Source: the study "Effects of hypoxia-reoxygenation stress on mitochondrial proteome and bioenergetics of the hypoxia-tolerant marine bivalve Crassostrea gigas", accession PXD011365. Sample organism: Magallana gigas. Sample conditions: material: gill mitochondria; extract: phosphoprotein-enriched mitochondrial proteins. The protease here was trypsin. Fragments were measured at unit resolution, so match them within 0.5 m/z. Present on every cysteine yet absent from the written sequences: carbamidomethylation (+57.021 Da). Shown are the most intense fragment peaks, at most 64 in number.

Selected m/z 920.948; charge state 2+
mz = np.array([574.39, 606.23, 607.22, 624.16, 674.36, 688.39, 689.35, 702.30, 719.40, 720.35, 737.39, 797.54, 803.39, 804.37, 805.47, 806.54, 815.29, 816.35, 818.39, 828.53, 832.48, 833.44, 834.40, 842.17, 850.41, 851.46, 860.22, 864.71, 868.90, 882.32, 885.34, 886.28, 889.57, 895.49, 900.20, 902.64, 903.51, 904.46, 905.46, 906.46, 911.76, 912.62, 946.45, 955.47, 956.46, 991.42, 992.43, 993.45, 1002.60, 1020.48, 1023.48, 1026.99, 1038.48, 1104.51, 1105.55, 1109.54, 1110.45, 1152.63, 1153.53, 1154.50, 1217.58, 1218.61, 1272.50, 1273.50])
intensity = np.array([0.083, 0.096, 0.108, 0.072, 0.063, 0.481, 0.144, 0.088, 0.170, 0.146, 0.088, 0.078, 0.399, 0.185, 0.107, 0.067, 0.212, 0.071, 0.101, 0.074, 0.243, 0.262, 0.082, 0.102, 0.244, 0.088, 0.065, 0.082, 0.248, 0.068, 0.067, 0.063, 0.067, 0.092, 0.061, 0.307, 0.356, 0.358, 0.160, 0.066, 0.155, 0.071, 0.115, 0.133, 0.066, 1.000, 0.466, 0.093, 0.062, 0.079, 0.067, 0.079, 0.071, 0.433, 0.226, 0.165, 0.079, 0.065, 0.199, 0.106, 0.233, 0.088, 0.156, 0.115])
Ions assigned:
m/z 606.23: b6-H2O
m/z 607.22: b6-NH3
m/z 624.16: b6
m/z 688.39: y6
m/z 689.35: y6 isotope
m/z 719.40: b7-H2O
m/z 737.39: b7
m/z 803.39: y7
m/z 804.37: y7 isotope
m/z 832.48: b8-H2O
m/z 842.17: y15^2
m/z 850.41: b8
m/z 851.46: b8 isotope
m/z 904.46: y8
m/z 905.46: y8 isotope
m/z 991.42: y9
m/z 992.43: y9 isotope
m/z 1020.48: b10-H2O
m/z 1038.48: b10
m/z 1104.51: y10
m/z 1105.55: y10 isotope
m/z 1153.53: b11
m/z 1154.50: b11 isotope
m/z 1217.58: y11
m/z 1218.61: y11 isotope
ID: SATSNYLLSTDPTDLSR
Estimated confidence: 0.90
Chemical formula: C77H125N21O31; Order not fixed by the main ion series: S1-A2, T3-Y6, P12-R17